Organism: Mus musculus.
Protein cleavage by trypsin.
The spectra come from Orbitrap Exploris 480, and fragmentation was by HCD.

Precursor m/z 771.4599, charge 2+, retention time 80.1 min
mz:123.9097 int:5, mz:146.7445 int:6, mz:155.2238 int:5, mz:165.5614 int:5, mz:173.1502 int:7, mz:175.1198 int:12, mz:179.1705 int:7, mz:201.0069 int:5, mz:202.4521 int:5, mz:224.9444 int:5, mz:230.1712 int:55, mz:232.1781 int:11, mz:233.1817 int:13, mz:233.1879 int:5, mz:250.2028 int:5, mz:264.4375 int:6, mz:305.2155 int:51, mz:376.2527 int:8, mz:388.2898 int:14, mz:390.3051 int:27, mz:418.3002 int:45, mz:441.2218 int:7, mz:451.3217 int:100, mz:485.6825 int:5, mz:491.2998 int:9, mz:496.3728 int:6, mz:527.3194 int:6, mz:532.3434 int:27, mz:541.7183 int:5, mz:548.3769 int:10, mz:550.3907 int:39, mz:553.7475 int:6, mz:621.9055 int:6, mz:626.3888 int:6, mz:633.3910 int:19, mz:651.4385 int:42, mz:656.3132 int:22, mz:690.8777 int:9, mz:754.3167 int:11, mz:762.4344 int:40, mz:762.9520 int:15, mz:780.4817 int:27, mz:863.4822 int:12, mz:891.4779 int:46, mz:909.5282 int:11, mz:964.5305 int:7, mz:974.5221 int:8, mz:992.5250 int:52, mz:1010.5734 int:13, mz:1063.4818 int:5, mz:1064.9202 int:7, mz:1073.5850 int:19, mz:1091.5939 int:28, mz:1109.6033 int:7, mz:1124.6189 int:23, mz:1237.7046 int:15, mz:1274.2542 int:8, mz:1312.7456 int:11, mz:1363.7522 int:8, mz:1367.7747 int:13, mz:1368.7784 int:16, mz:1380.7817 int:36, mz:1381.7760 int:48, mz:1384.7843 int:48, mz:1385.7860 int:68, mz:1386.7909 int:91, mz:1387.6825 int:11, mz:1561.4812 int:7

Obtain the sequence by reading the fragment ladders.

The precursor sits at m/z 771.4599 with charge 2+, so the neutral mass is 1540.905 Da.

From the C-terminus, the y series, with water plus one proton (19.018) as its origin:
y1 451.3217: +432.3039 = K(+304.21)
y2 550.3907: +99.0690 = V
y3 651.4385: +101.0478 = T
y4 780.4817: +129.0432 = E
y5 909.5282: +129.0465 = E
y6 1010.5734: +101.0452 = T
y7 1124.6189: +114.0455 = N
Last y ion to MH+: 417.29 = L/I with the terminal +304.21

b ladder from the N-terminus, baseline proton = 1.007:
b1 418.3002: +417.2929 = L/I with the terminal +304.21
b2 532.3434: +114.0432 = N
b3 633.3910: +101.0476 = T
b4 762.4344: +129.0434 = E
b5 891.4779: +129.0435 = E
b6 992.5250: +101.0471 = T
b7 1091.5939: +99.0689 = V
From the end of the b ladder to the whole peptide (MH+, less water): 432.31 = K(+304.21)

The peptide matched here is [TMTpro]-LNTEETVK[TMTpro]; its mass is calculated as 1540.896 Da. Telling L from I takes more than these masses.

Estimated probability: 99%
Peak annotations: 451.32 [y(1)], 550.39 [y(2)], 651.44 [y(3)], 780.48 [y(4)], 909.53 [y(5)], 1010.57 [y(6)], 1124.62 [y(7)], 418.30 [b(1)], 532.34 [b(2)], 633.39 [b(3)], 762.43 [b(4)], 891.48 [b(5)], 992.53 [b(6)], 1091.59 [b(7)], 974.52 [b(6)-H2O], 1073.59 [b(7)-H2O], 390.31 [a(1)], 863.48 [a(5)], 964.53 [a(6)], 762.95 [prec-NH3^2], 305.22 [intact tag]